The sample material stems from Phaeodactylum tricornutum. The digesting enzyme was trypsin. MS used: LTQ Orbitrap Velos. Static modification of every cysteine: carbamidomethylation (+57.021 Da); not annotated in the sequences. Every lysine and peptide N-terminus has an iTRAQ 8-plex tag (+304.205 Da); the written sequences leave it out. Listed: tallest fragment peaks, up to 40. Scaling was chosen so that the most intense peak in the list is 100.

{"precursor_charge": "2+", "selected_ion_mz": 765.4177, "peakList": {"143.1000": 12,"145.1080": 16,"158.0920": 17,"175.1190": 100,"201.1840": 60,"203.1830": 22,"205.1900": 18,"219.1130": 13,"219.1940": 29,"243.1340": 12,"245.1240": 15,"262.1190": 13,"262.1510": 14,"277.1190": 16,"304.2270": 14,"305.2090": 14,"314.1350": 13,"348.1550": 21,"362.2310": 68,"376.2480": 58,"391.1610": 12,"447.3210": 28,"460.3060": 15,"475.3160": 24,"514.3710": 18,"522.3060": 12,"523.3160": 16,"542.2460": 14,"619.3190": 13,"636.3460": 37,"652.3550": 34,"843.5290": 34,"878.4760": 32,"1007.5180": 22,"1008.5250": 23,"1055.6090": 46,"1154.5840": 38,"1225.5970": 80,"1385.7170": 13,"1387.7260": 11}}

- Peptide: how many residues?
  Its length is 10 residues.

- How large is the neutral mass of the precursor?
  Evaluating 2 × (m/z − 1.00728) gives 1528.821 Da.

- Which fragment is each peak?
  y1 = 175.12 | y2 = 262.15 | y4 = 522.31 | y5 = 636.35 | y7 = 878.48 | y8 = 1007.52 | y9 = 1154.58 | b1 = 376.25 | b2 = 523.32 | b3 = 652.36 | b6 = 1008.53 | y1-NH3 = 158.09 | y2-NH3 = 245.12 | y5-NH3 = 619.32 | internal-EI = 243.13 | internal-NF = 262.12 | internal-FE = 277.12 | internal-ENF = 391.16

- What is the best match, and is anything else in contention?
  AFEIENFLSR
Certainty: 99%

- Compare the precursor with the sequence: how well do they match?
  The calculated value is m/z 765.4169, and the resulting error is +1.0 ppm.

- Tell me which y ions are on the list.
  y1, y2, y4, y5, y7, y8 and y9.

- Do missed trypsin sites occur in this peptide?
  No missed sites.

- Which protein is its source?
  Prolyl 4-hydroxylase alpha subunit domain-containing protein (PTTT1_LOCUS43885, A0A8J9X757), residues 14 to 23.